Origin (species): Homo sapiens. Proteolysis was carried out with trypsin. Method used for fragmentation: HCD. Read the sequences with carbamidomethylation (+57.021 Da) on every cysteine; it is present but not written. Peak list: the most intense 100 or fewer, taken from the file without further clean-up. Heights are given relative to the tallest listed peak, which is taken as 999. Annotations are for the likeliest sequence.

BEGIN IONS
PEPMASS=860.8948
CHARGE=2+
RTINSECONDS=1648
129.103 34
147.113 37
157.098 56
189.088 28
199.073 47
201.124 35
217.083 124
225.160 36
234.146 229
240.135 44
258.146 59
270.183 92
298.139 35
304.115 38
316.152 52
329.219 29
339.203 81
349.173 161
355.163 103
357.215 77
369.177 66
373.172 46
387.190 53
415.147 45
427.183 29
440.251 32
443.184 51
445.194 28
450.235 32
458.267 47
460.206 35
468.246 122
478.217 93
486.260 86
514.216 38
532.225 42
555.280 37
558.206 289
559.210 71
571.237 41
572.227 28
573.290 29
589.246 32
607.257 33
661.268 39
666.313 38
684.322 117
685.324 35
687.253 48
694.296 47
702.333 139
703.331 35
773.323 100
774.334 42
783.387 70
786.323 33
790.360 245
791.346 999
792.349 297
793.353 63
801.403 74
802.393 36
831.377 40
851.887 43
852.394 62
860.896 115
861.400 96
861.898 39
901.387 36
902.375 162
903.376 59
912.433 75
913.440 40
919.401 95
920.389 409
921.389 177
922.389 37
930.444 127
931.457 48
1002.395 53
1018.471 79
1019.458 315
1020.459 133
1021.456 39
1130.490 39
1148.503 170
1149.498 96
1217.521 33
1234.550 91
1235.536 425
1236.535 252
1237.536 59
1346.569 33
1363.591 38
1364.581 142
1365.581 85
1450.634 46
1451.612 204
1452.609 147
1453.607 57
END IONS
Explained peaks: 129.103 [a2+], 147.113 [y1+], 157.098 [b2+], 189.088 [int. SE-CO], 199.073 [int. SE-H2O], 201.124 [int. LS], 217.083 [int. SE], 234.146 [y2+], 240.135 [int. GLS-H2O], 258.146 [int. GLS], 270.183 [b3+], 298.139 [int. SEV-H2O], 304.115 [int. SES], 316.152 [int. SEV], 329.219 [a4+], 339.203 [b4-H2O+], 349.173 [y3+], 357.215 [b4+], 387.190 [int. GLSE], 445.194 [int. ESEV], 460.206 [y4-H2O+], 468.246 [b5-H2O+], 478.217 [y4+], 486.260 [b5+], 555.280 [b6-H2O+], 558.206 [int. PSEEN[Deamidated]], 559.210 [int. PSEEN[Deamidated] iso1], 573.290 [b6+], 589.246 [y5-H2O+], 607.257 [y5+], 684.322 [b7-H2O+], 685.324 [b7-H2O+ iso1], 694.296 [y6+], 702.333 [b7+], 703.331 [b7+ iso1], 783.387 [b8-H2O+], 791.346 [y7+], 792.349 [y7+ iso1], 793.353 [y7+ iso2], 801.403 [b8+], 851.887 [p-H2O++], 852.394 [p-H2O++ iso1], 860.896 [p++], 861.400 [p++ iso1], 861.898 [p++ iso2], 902.375 [y8-H2O+], 903.376 [y8-H2O+ iso1], 912.433 [b9-H2O+], 913.440 [b9-H2O+ iso1], 920.389 [y8+], 921.389 [y8+ iso1], 922.389 [y8+ iso2], 930.444 [b9+], 1019.458 [y9+], 1020.459 [y9+ iso1], 1021.456 [y9+ iso2], 1130.490 [y10-H2O+], 1148.503 [y10+], 1149.498 [y10+ iso1], 1217.521 [y11-H2O+], 1235.536 [y11+], 1236.535 [y11+ iso1], 1237.536 [y11+ iso2], 1346.569 [y12-H2O+], 1364.581 [y12+], 1365.581 [y12+ iso1], 1451.612 [y13+], 1452.609 [y13+ iso1], 1453.607 [y13+ iso2]
Best candidate: VGLSESEVEPSEEN[Deamidated]SK [firm]
Theoretical neutral mass: 1719.7687 Da | Precursor mass error: +3.7 ppm | Backbone bonds with an ion: 14 of 15 | From protein: Cell growth regulator with RING finger domain protein 1 (CGRRF1, Q99675) | Residues: 257-272 | Species: Homo sapiens | Measured neutral mass: 1719.775 Da